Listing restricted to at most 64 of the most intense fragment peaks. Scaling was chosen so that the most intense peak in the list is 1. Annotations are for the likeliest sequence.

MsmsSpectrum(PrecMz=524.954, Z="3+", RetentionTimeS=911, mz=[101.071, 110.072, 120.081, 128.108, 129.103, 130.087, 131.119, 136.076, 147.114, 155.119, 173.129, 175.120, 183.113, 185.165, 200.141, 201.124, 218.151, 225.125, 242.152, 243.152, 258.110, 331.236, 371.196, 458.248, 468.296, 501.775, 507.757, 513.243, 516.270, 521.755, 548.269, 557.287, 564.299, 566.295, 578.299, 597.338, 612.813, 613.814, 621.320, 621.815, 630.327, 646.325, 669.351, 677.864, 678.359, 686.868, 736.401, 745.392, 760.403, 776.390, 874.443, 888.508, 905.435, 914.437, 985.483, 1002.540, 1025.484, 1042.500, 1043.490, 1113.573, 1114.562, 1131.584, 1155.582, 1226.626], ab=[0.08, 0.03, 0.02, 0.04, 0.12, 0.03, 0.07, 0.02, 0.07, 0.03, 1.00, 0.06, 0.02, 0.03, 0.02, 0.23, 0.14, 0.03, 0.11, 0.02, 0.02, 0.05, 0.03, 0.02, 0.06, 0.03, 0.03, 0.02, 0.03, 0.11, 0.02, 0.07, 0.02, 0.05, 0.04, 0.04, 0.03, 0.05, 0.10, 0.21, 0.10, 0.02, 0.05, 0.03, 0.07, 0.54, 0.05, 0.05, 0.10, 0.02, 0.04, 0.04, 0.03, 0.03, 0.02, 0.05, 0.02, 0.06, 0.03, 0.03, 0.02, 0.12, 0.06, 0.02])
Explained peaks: [(147.11, "y1 +K"), (218.15, "y2 +A"), (331.24, "y3 +I"), (468.30, "y4 +H"), (597.34, "y5 +E"), (760.40, "y6 +Y"), (1002.54, "y8 +NK"), (501.78, "y8++"), (1131.58, "y9 +E"), (566.30, "y9++"), (630.33, "y10++ +Q"), (686.87, "y11++ +L"), (458.25, "y11+++"), (736.40, "y12++ +V"), (201.12, "b2 +TV"), (621.82, "b10++"), (678.36, "b11++ +I"), (129.10, "y1-H2O"), (130.09, "y1-NH3"), (200.14, "y2-H2O"), (1113.57, "y9-H2O"), (1114.56, "y9-NH3"), (557.29, "y9-H2O++"), (621.32, "y10-H2O++"), (677.86, "y11-H2O++"), (183.11, "b2-H2O"), (612.81, "b10-H2O++"), (669.35, "b11-H2O++"), (173.13, "a2"), (242.15, "internal LQ"), (258.11, "internal QE"), (371.20, "internal LQE"), (101.07, "imm. Q"), (110.07, "imm. H"), (136.08, "imm. Y")]
Top candidate: TVLQENKYEHIAK
Conf.: 99%
Elemental formula: C70H113N19O22; Monoisotopic mass: 1571.8308 Da; Share of listed intensity explained: 78%; Bond coverage: 11 of 12; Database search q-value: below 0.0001; From protein: Phosphoenolpyruvate synthase (C3Y92_12885, A0A4P6HLI7); Residues: 1095-1107; Precursor neutral mass: 1571.840 Da; Order not shown by the fragments: N6-K7

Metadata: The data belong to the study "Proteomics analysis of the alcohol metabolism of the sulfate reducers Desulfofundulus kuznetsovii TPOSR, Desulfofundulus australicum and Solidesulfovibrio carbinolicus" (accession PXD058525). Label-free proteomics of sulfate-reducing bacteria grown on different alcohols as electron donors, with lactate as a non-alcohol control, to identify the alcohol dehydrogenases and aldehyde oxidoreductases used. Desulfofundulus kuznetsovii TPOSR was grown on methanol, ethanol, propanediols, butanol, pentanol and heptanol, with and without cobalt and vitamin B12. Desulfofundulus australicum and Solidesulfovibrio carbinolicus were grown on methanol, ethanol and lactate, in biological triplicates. Recorded for this sample: material: cells; genotype: wild type; treatment: electron donor: methanol; dose: 20 mM; medium: sulfate basal medium with cobalt and vitamin B12; time: mid-exponential phase. Proteins were cut into peptides with trypsin. Instrument: Orbitrap Exploris 480 (fragmentation by HCD).